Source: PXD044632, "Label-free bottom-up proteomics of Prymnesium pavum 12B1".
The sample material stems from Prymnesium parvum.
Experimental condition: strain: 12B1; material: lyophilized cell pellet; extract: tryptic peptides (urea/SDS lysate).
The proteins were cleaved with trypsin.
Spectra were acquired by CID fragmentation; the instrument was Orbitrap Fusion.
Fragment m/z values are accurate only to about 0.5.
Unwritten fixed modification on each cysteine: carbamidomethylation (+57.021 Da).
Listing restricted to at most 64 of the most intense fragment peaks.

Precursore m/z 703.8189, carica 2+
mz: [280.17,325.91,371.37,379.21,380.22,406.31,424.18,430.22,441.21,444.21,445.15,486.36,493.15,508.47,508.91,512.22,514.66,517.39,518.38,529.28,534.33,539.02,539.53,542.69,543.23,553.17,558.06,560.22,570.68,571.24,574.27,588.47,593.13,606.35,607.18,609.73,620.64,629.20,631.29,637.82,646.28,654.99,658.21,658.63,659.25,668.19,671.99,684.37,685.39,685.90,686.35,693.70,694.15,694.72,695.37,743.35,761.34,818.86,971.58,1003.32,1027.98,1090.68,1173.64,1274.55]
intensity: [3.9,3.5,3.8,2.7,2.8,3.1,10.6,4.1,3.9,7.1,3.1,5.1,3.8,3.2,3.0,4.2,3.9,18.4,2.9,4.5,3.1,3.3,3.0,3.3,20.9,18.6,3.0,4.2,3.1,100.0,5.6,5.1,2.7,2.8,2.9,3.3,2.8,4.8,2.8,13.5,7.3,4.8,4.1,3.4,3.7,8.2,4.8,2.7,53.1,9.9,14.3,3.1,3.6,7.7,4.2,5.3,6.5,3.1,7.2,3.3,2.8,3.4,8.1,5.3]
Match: SSAASNKPLDSDTN 99%
Modified residues: none
Chemical formula: C55H91N17O26
Calculated mass: 1405.6321 Da
Error: -6.3 ppm
Explained intensity: 8%
Bonds covered: 4 of 13
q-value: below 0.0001
Protein: WD40 repeat-like protein (AB1Y20_003136, A0AB34JDZ5)
Protein positions: 530-543
Measured neutral mass: 1405.623 Da
Identified fragments:
761.34,y7
971.58,b10
1173.64,b12
1274.55,b13
637.82,b13++